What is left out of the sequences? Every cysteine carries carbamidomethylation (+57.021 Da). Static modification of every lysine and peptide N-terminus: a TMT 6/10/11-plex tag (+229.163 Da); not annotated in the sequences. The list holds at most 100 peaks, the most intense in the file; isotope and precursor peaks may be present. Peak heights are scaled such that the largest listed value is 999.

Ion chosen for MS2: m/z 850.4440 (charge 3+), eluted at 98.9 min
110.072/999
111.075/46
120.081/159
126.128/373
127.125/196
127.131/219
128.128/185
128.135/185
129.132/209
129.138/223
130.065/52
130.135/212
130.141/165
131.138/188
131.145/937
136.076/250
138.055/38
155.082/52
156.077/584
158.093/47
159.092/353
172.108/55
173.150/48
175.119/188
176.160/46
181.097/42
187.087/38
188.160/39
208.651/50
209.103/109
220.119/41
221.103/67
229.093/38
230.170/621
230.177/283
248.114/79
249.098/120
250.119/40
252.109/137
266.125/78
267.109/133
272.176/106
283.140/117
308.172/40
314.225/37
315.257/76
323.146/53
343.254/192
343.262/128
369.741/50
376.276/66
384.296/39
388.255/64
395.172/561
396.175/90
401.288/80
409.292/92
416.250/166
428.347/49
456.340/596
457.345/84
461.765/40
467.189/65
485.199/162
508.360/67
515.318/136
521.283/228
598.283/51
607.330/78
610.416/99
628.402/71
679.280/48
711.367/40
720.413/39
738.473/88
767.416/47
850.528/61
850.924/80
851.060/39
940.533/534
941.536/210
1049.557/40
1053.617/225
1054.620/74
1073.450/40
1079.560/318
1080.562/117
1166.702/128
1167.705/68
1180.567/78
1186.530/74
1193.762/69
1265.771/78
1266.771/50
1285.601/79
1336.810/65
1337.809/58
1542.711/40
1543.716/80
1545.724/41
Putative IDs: {"LLPGQSDLLVAHNTWNNYQH": 0.99}
Molecular formula: C112[13C]4H174N31[15N]O33
Calculated monoisotopic mass: 2548.3026 Da
Error: +3.0 ppm
Protein: Putative phospholipase B-like 2 (PLBD2, Q8NHP8)
Species: Homo sapiens
Order taken from the database: P3-G4, S6-D7, H12-Q19
Assigned peaks: 110.072 (Imm-H), 111.075 (Imm-H iso1), 126.128 (reporter ion), 127.125 (reporter ion), 127.131 (reporter ion), 128.128 (reporter ion), 128.135 (reporter ion), 129.132 (reporter ion), 129.138 (reporter ion), 130.135 (reporter ion), 130.141 (reporter ion), 131.138 (reporter ion), 131.145 (reporter ion), 136.076 (Imm-Y), 156.077 (y1), 159.092 (Imm-W), 230.170 (whole tag), 266.125 (y2-H2O), 267.109 (y2-NH3), 283.140 (internal PGQ), 308.172 (internal VAH), 315.257 (a1), 323.146 (internal AHN), 343.254 (b1), 428.347 (a2), 456.340 (b2), 457.345 (b2 iso1), 485.199 (internal PGQSD), 598.283 (internal PGQSDL), 610.416 (b4), 738.473 (b5), 940.533 (b7), 941.536 (b7 iso1), 1053.617 (b8), 1054.620 (b8 iso1), 1166.702 (b9), 1167.705 (b9 iso1), 1265.771 (b10), 1266.771 (b10 iso1), 1336.810 (b11), 1337.809 (b11 iso1)

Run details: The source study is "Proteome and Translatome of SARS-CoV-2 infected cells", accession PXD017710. The sample originates from Homo sapiens. Protease for the digest: trypsin. Spectra were acquired by HCD fragmentation; the instrument was Q Exactive HF.